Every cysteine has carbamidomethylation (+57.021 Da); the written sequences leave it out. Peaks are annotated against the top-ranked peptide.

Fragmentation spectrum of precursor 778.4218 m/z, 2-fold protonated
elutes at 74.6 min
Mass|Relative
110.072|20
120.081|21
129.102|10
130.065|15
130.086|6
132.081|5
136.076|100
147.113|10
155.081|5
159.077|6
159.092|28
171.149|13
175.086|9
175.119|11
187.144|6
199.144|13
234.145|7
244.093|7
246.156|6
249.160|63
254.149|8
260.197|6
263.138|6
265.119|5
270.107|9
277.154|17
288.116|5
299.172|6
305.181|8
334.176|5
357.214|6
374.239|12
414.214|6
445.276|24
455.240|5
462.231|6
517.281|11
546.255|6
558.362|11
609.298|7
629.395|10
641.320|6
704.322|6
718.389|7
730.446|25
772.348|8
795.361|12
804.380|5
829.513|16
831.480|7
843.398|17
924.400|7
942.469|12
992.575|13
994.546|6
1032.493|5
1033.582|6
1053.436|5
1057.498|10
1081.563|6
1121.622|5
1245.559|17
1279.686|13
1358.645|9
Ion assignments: y(1) +K 147.11; y(2) +L 260.20; y(3) +N 374.24; y(4) +A 445.28; y(5) +I 558.36; y(6) +A 629.40; y(7) +T 730.45; y(8) +V 829.51; y(9) +Y 992.58; y(10) +E 1121.62; y(12) +GT 1279.69; b(2) +YL 277.15; b(3) +G 334.18; y(1)-H2O 129.10; y(1)-NH3 130.09; y(3)-NH3 357.21; b(5)-H2O 546.26; a(2) 249.16; internal-GT 159.08; internal-YV 263.14; internal-IAN 299.17; immonium Y 136.08
Call: YLGTEYVTAIANLK
Match probability: 0.99
Modifications: none; Elemental formula: C72H114N16O22; Precursor error: -0.2 ppm; Matched intensity: 49%; Neutral mass: 1554.829 Da; Residues the ladder does not order: Y1-L2
Likely co-fragmented peptide: VVIGMDVAASEFYR (2+, m/z 778.89): y(1) 175.12; b(2) 199.14; y(7) 843.40; y(8) 942.47; y(9) 1057.50; y(11) 1245.56; y(12) 1358.65

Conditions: Taxonomy: Ovis aries. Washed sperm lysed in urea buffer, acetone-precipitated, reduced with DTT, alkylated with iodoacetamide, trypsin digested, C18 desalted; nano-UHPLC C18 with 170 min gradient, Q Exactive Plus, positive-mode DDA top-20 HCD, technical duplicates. Experimental condition: strain: hair sheep. Proteins were proteolysed with trypsin. Source instrument: Q Exactive Plus.